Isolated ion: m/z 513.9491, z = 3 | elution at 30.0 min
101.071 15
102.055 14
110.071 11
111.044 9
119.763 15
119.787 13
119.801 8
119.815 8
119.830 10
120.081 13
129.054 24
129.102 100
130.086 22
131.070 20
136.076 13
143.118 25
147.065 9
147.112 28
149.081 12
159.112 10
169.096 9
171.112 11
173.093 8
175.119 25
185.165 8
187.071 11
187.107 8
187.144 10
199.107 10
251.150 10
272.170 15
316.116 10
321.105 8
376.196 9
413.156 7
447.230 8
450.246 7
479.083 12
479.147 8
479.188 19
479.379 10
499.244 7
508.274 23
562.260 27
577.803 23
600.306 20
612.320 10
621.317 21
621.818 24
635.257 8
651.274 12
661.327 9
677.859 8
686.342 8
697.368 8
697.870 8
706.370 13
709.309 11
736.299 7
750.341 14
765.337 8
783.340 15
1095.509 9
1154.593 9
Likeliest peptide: KGISPMNRPPLSDK - good, 90%
Chemical formula: C66H114N20O20S
Share of listed intensity explained: 34%
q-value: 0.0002
Source protein: UAP56-interacting factor (FYTTD1, Q96QD9)
Position in protein: 115-128
Taxon: Homo sapiens
Observed mass: 1538.825 Da
Residues the ladder does not order: P5-D13
Marked peaks: 147.112 -> y1, 1154.593 -> y10, 577.803 -> y10²⁺, 621.317 -> y11²⁺, 677.859 -> y12²⁺, 706.370 -> y13²⁺, 697.368 -> b13²⁺, 129.102 -> y1-H2O, 130.086 -> y1-NH3, 169.096 -> b2-NH3, 508.274 -> precursor-NH3³⁺, 499.244 -> int(PMNR), 621.818 -> y11²⁺+i, 697.870 -> b13²⁺+i

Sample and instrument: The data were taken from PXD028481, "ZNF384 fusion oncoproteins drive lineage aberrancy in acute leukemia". The sample under study is from Homo sapiens. RIME: chromatin immunoprecipitation on beads, overnight on-bead trypsin digestion plus a second 4 h digest, C18 cleanup; Dionex Ultimate 3000 UHPLC with Q Exactive, top-10 DDA HCD. Sample conditions: extract: RIME chromatin immunoprecipitation. Enzyme: trypsin. The spectra come from Q Exactive, and fragmentation was by HCD.